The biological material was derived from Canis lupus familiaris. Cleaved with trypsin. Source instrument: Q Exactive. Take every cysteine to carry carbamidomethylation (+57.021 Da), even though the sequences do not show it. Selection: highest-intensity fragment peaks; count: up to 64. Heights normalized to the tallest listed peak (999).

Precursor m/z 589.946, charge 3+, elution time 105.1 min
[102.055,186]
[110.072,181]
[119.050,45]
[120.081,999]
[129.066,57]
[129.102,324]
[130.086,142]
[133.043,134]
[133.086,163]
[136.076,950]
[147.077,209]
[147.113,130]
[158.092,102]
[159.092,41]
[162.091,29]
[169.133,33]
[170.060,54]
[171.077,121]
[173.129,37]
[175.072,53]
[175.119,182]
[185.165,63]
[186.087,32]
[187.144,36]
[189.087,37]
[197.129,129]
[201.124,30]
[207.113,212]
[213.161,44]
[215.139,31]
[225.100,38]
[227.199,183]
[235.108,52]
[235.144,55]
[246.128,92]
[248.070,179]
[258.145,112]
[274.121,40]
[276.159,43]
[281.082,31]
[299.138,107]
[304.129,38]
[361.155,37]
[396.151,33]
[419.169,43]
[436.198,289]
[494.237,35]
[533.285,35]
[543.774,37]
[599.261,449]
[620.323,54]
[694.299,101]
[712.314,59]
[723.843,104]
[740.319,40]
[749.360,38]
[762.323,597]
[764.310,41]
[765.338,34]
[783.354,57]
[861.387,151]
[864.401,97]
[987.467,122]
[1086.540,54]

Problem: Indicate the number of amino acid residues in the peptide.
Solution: It has 16 residues.

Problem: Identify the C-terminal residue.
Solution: Residue: lysine (K).

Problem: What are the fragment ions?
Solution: 102.055 E immonium, 110.072 H immonium, 120.081 F immonium, 129.102 y1-18, 130.086 y1-17, 133.043 C(cam) immonium, 147.077 a2, 147.113 y1, 175.072 b2, 258.145 y2-18, 276.159 y2, 304.129 b3-18, 361.155 internal SCL, 494.237 y9^2, 543.774 y10^2, 620.323 y6, 723.843 y13^2, 749.360 y7, 864.401 b8-18, 987.467 y9, 1086.540 y10

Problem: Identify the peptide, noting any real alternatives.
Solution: SSFSCLVTHEGSTVEK
Estimated probability: 0.99

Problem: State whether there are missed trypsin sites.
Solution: None.

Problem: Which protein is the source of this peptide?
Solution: Ig-like domain-containing protein (A0A8C0SZ77), residues 83 to 98 (shared; other genes: 13).